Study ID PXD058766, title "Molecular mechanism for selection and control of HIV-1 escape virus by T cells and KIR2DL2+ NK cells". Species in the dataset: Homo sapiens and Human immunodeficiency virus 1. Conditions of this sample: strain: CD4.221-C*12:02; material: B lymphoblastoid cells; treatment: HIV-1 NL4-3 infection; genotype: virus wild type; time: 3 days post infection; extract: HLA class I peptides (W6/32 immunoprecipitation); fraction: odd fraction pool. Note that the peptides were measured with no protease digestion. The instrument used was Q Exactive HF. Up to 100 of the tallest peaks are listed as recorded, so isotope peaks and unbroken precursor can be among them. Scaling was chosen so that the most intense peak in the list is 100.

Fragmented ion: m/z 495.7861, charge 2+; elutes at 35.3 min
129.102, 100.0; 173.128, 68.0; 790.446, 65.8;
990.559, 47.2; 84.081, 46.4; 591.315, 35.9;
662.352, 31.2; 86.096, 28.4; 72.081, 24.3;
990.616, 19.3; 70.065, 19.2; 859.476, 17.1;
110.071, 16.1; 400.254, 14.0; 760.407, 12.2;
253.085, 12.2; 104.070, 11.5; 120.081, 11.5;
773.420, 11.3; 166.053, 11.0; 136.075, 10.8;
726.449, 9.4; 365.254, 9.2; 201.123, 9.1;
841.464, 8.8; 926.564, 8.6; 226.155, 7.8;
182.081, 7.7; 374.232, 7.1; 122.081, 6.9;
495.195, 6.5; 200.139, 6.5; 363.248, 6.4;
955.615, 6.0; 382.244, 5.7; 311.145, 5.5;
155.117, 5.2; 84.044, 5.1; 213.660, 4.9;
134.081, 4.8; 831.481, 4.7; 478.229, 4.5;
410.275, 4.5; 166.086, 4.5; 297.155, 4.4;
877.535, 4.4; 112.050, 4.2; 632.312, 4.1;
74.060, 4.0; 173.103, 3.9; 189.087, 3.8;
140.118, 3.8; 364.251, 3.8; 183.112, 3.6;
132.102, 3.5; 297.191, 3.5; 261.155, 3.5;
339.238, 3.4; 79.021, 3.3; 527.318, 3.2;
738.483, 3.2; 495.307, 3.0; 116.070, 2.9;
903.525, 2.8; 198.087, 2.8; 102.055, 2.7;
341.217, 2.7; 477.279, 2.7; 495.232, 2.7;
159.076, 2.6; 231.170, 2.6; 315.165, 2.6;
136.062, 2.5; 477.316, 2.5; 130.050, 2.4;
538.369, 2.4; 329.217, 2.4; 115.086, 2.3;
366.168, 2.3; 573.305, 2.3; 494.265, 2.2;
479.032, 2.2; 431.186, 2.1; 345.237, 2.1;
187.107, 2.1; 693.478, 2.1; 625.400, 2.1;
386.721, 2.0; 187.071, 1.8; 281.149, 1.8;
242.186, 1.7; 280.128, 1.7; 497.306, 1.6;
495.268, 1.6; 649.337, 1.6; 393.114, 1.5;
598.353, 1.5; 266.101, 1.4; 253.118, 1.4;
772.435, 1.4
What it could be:
#1 SIKAPKISM[Oxidation] (prob. 99%)
Modifications: oxidation on M9
Calculated monoisotopic mass: 989.5580 Da
Explained intensity: 50%
Source protein: Neuroblast differentiation-associated protein AHNAK (AHNAK, Q09666)
Protein positions: 4715-4723
Fragment ions: a2 173.128, y7 790.446, precursor 990.559, immonium K-NH3 84.081, y5 591.315, y6 662.352, immonium L/I 86.096, immonium P 70.065, b4 400.254, y2 253.085, y7-NH3 773.420, y1 166.053, y7-CH4SO 726.449, b2 201.123, b4-H2O 382.244, int. IKAP 410.275, y2-CH4SO 189.087, b2-H2O 183.112, int. KAP 297.191, int. PKI 339.238, y5-CH4SO 527.318, b7 738.483, y8 903.525, y1-CH4SO 102.055, b3 329.217, y3 366.168, y5-H2O 573.305, b6 625.400, y7-H2O²⁺ 386.721, y6-CH4SO 598.353, y7-H2O 772.435